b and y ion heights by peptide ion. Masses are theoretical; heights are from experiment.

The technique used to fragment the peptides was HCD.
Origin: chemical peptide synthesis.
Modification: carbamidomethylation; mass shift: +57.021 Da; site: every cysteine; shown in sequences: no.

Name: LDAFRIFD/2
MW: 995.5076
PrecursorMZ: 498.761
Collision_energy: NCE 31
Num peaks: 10
134.045 6 y1+
229.118 48 b2+
281.113 12 y2+
300.155 8 b3+
550.298 13 y4+
603.325 11 b5+
697.367 28 y5+
716.409 12 b6+
768.404 100 y6+
883.431 92 y7+

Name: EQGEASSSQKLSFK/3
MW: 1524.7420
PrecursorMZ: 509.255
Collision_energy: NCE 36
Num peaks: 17
147.113 100 y1+
258.108 24 b2+
294.181 25 y2+
315.130 3 b3+
381.213 42 y3+
419.245 17 y7++
462.761 32 y8++
494.297 33 y4+
506.277 47 y9++
541.796 32 y10++
622.392 30 y5+
634.828 33 y12++
750.451 10 y6+
837.483 39 y7+
924.515 35 y8+
1011.547 23 y9+
1082.584 15 y10+

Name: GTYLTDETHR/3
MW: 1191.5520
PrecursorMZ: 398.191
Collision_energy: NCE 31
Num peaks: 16
156.593 4 y2++
159.076 23 b2+
175.119 37 y1+
207.116 5 y3++
271.638 4 y4++
312.178 20 y2+
322.140 1 b3+
329.151 12 y5++
379.675 39 y6++
413.226 39 y3+
436.217 10 y7++
517.749 1 y8++
542.268 57 y4+
657.295 68 y5+
758.343 100 y6+
871.427 12 y7+

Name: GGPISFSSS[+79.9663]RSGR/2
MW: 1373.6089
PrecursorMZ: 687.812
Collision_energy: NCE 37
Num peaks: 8
175.119 47 y1+
212.103 100 b3+
232.140 8 y2+
319.172 15 y3+
325.187 11 b4+
412.219 15 b5+
559.287 12 b6+
816.336 6 y7+

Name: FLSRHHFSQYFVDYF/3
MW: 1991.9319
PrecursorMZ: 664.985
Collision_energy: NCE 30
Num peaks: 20
166.086 75 y1+
261.160 2 b2+
329.150 22 y2+
389.709 3 b6++
444.177 1 y3+
463.243 4 b7++
504.293 5 b4+
506.759 5 b8++
570.789 38 b9++
641.352 9 b5+
652.320 72 b10++
725.854 45 b11++
775.389 14 b12++
778.411 13 b6+
832.902 100 b13++
914.434 4 b14++
925.479 10 b7+
1012.511 2 b8+
1140.570 3 b9+
1303.633 1 b10+